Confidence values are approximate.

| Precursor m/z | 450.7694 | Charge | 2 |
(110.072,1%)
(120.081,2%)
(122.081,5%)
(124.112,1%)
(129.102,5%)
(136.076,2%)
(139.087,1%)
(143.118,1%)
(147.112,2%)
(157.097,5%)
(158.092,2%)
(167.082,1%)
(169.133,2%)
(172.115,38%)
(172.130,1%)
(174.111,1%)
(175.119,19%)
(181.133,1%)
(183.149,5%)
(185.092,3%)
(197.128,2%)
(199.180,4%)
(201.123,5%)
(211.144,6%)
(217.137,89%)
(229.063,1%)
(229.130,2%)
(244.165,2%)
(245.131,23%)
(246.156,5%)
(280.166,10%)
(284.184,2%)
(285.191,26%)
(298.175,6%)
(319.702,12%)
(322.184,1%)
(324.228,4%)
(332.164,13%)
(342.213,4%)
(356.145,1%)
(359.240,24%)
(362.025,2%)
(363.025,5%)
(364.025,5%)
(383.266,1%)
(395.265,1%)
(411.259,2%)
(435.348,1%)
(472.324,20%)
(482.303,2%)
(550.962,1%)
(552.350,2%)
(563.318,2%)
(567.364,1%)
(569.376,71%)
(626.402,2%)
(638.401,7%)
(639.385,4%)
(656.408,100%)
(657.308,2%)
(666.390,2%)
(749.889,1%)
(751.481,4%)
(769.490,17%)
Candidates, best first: {"MLSPLLAR": 0.99}
Mods: none
Mass error: -2.2 ppm
Intensity explained: 82%
Bonds covered: 7 of 7
Species: Homo sapiens
Measured neutral mass: 899.524 Da
Order not fixed by the main ion series: none
Peak identities: 175.119: y1, 246.156: y2, 359.240: y3, 472.324: y4, 569.376: y5, 285.191: y5++, 656.408: y6, 769.490: y7, 245.131: b2, 332.164: b3, 158.092: y1-NH3, 229.130: y2-NH3, 342.213: y3-NH3, 552.350: y5-NH3, 638.401: y6-H2O, 639.385: y6-NH3, 319.702: y6-H2O++, 751.481: y7-H2O, 217.137: a2, 157.097: int. SP-CO, 167.082: int. SP-H2O, 183.149: int. PL-CO, 185.092: int. SP, 201.123: int. LS, 211.144: int. PL, 280.166: int. LSP-H2O, 298.175: int. LSP, 324.228: int. PLL, 395.265: int. PLLA, 411.259: int. LSPL

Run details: Sample: Homo sapiens. Precursors were fragmented using HCD.